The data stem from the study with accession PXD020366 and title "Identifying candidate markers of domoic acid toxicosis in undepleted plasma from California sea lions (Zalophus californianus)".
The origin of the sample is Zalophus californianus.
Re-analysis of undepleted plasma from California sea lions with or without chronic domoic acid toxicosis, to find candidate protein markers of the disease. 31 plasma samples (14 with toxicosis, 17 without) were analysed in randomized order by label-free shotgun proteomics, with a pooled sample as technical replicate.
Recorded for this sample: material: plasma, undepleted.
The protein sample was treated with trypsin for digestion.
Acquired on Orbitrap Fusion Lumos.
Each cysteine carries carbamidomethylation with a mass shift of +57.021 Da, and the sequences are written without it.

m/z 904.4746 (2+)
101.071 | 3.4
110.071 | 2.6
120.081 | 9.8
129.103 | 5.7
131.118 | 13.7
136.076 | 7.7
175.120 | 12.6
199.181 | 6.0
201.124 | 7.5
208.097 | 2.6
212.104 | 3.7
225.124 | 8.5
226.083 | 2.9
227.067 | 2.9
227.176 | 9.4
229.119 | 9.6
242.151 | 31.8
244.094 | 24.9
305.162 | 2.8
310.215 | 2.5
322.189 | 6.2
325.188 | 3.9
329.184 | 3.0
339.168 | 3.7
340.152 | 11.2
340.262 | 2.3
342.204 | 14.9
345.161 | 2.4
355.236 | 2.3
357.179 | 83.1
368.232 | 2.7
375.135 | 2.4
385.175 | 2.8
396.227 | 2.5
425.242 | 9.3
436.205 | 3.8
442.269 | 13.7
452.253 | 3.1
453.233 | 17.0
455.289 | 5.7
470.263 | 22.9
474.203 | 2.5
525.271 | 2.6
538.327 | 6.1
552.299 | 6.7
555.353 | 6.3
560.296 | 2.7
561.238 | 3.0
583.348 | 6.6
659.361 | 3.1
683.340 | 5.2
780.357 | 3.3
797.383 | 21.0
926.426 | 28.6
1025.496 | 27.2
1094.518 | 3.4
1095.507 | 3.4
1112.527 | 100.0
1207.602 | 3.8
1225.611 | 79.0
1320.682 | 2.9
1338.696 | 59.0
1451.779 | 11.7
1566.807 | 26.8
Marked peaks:
* 175.120 = y1 +R
* 322.189 = y2 +F
* 453.233 = y3 +M
* 552.299 = y4 +V
* 683.340 = y5 +M
* 797.383 = y6 +N
* 926.426 = y7 +E
* 1025.496 = y8 +V
* 1112.527 = y9 +S
* 1225.611 = y10 +L
* 1338.696 = y11 +L
* 1451.779 = y12 +I
* 1566.807 = y13 +D
* 242.151 = b2 +LQ
* 357.179 = b3 +D
* 470.263 = b4 +I
* 583.348 = b5 +L
* 305.162 = y2-NH3
* 436.205 = y3-NH3
* 780.357 = y6-NH3
* 1094.518 = y9-H2O
* 1095.507 = y9-NH3
* 1207.602 = y10-H2O
* 1320.682 = y11-H2O
* 225.124 = b2-NH3
* 339.168 = b3-H2O
* 340.152 = b3-NH3
* 452.253 = b4-H2O
* 329.184 = a3
* 442.269 = a4
* 555.353 = a5
* 199.181 = IL-CO internal
* 201.124 = LS internal
* 227.176 = IL internal
* 229.119 = DI internal
* 244.094 = QD internal
* 340.262 = ILL internal
* 342.204 = DIL internal
* 345.161 = NMV internal
* 375.135 = ENM internal
* 455.289 = DILL internal
* 474.203 = VENM internal
* 101.071 = Imm-Q
* 120.081 = Imm-F
Best match: LQDILLSVENMVMFR
Conf.: 99%
Modifications: none; Chemical formula: C80H134N20O23S2; Precursor mass error: -1.4 ppm; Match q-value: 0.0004; Protein: Vitamin K-dependent protein S (PROS1, A0A6J2CBQ4); Protein positions: 546-560; Protein's organism: Zalophus californianus